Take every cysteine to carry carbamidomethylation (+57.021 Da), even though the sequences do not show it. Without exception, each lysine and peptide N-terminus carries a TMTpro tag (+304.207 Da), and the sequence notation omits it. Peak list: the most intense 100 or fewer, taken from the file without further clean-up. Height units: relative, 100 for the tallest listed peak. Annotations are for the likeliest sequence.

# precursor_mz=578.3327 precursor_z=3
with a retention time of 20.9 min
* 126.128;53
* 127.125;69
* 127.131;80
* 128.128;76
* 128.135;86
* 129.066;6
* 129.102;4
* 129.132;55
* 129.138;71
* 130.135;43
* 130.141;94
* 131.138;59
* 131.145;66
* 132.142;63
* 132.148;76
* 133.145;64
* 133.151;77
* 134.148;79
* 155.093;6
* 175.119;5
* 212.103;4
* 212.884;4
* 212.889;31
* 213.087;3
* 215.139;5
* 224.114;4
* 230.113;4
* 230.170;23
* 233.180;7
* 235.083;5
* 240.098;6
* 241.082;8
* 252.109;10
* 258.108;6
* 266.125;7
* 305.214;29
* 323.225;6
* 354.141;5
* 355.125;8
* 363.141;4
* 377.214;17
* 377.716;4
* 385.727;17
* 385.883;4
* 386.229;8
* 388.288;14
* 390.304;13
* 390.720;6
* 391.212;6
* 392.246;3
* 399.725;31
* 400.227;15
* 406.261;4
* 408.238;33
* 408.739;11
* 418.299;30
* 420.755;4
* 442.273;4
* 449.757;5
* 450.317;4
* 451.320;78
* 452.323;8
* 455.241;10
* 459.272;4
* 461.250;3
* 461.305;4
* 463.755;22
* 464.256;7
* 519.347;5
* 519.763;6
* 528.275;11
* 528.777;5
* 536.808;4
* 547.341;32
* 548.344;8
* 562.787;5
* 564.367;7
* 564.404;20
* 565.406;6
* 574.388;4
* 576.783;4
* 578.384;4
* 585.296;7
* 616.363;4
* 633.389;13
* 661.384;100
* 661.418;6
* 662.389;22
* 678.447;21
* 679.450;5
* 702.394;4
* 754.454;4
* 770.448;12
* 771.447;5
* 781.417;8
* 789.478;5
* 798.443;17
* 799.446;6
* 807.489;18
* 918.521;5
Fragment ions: reporter ion (126.128) | reporter ion (127.125) | reporter ion (127.131) | reporter ion (128.128) | reporter ion (128.135) | reporter ion (129.132) | reporter ion (129.138) | reporter ion (130.135) | reporter ion (130.141) | reporter ion (131.138) | reporter ion (131.145) | reporter ion (132.142) | reporter ion (132.148) | reporter ion (133.145) | reporter ion (133.151) | reporter ion (134.148) | internal NH-28 (224.114) | internal QE-28 (230.113) | internal QE-18 (240.098) | internal NH (252.109) | internal QE (258.108) | internal HQ (266.125) | tag ion (305.214) | a1 (390.304) | b4-18^2 (390.720) | b4-17^2 (391.212) | b4^2 (399.725) | b4^2 13C (400.227) | b1 (418.299) | y1 (451.320) | y1 13C (452.323) | b5-17^2 (455.241) | y5-18^2 (459.272) | b5^2 (463.755) | b5^2 13C (464.256) | a2 (519.347) | b6-17^2 (519.763) | b6^2 (528.275) | b6^2 13C (528.777) | y6^2 (536.808) | b2 (547.341) | b2 13C (548.344) | y2 (564.404) | y2 13C (565.406) | b7^2 (585.296) | a3 (633.389) | b3 (661.384) | y3-17 (661.418) | b3 13C (662.389) | y3 (678.447) | y3 13C (679.450) | a4 (770.448) | a4 13C (771.447) | b4-17 (781.417) | y4-18 (789.478) | b4 (798.443) | b4 13C (799.446) | y4 (807.489) | y5-17 (918.521)
Ranked matches:
#1 LENHQENLK	99%
Elemental formula: C63[13C]14H127N17[15N]4O23
Monoisotopic mass: 1731.9765 Da
Bonds covered: 8 of 8
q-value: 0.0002
Source protein: Cell growth-regulating nucleolar protein (Lyar, Q6AYK5)
Position in protein: 203-211
Taxon: Rattus norvegicus
Residues the ladder does not order: none

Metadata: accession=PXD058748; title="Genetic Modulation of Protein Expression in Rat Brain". Sample organism: Rattus norvegicus. Peptides were generated by digestion with trypsin. MS/MS on Orbitrap Fusion, fragmentation by HCD.